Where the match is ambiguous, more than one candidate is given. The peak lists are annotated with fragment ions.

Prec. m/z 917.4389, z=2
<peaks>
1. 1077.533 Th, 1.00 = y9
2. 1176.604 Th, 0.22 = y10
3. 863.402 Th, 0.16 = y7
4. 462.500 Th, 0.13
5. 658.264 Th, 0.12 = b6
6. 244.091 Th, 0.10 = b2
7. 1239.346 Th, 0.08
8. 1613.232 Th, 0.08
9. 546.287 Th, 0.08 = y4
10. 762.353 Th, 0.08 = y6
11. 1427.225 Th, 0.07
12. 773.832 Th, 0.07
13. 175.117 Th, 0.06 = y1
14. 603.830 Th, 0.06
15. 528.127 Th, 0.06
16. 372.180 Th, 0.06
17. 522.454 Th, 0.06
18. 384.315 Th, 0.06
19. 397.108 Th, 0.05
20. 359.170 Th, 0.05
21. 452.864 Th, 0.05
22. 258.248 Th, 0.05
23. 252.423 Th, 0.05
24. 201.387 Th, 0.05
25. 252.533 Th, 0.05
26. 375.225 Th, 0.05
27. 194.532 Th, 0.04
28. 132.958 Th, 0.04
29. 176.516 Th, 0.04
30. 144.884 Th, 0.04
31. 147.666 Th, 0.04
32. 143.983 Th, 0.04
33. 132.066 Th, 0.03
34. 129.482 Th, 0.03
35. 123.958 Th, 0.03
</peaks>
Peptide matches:
1) DQEGDLVTITTDEELR | 0.90
Formula: C75H124N20O33
Theoretical neutral mass: 1832.8640 Da
Share of listed intensity explained: 55%
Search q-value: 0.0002
Residues whose order the peaks leave open: D1-Q2, E3-L6, T8-I9, T11-D12, E13-L15

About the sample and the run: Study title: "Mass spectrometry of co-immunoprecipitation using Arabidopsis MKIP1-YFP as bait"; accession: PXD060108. The biological source of the sample is Arabidopsis thaliana. Recorded for this sample: strain: Col-0; extract: anti-YFP co-immunoprecipitate. The digestion used trypsin. MS instrument: Q Exactive. Charge deconvolution was applied to those fragments whose charge was readable.